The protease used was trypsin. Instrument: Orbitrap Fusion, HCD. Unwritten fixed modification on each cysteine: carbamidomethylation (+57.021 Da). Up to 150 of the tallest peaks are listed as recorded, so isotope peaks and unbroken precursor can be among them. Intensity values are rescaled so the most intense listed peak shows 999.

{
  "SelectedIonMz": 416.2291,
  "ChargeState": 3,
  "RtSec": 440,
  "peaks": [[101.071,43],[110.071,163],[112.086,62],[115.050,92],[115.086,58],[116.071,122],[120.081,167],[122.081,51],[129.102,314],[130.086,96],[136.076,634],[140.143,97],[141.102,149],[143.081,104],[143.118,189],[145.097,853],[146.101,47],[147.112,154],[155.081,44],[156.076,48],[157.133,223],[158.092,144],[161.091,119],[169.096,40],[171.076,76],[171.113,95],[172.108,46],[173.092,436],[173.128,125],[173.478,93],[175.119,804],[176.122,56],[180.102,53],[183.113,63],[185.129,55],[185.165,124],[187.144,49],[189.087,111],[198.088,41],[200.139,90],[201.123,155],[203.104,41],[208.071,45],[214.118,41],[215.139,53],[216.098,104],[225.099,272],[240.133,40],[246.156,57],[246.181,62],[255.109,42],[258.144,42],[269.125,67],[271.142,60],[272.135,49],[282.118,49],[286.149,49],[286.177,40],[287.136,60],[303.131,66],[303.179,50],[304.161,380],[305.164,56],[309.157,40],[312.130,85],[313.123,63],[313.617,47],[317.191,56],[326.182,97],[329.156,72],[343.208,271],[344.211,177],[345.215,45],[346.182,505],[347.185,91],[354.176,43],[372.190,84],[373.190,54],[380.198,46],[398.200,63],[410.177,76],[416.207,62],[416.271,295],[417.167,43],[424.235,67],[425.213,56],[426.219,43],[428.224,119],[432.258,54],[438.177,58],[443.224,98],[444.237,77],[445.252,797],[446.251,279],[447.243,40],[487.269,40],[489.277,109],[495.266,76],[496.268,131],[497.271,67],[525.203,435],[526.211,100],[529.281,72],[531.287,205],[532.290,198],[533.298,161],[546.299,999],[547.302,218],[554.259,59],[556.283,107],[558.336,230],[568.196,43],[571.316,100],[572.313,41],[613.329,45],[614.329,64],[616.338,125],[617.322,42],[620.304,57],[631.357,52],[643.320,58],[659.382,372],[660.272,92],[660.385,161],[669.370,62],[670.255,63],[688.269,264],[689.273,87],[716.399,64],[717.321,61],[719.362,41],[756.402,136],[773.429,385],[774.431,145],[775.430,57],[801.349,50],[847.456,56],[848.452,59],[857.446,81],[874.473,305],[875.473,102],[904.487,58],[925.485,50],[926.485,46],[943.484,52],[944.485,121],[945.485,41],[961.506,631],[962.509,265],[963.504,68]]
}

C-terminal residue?
The residue is arginine (R).

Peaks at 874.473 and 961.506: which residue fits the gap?
Observed difference: 87.033. Matching residue: serine (S). Residue mass: 87.032.

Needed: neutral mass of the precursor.
The expression (m/z − 1.00728) × 3 evaluates to 1245.665 Da.

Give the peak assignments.
175.119 is y1 | 304.161 is y2 | 546.299 is y3 | 659.382 is y4 | 773.429 is y5 | 874.473 is y6 | 961.506 is y7 | 173.092 is b2 | 286.177 is b3 | 158.092 is y1-NH3 | 286.149 is y2-H2O | 287.136 is y2-NH3 | 756.402 is y5-NH3 | 857.446 is y6-NH3 | 944.485 is y7-NH3 | 155.081 is b2-H2O | 145.097 is a2 | 303.131 is int STN | 571.316 is int TNIK(gg) | 112.086 is imm R-NH3 | 146.101 is a2 13C | 176.122 is y1 13C | 305.164 is y2 13C | 547.302 is y3 13C | 660.385 is y4 13C | 774.431 is y5 13C | 775.430 is y5 13C2 | 875.473 is y6 13C | 945.485 is y7-NH3 13C | 962.509 is y7 13C | 963.504 is y7 13C2

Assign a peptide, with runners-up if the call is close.
1. TAISTNIK(gg)ER, high
Probably co-isolated: SHGQDYLVGNR [z=3] - 225.099 is b2 | 282.118 is b3 | 346.182 is y3 | 410.177 is b4 | 445.252 is y4 | 525.203 is b5 | 558.336 is y5 | 688.269 is b6 | 801.349 is b7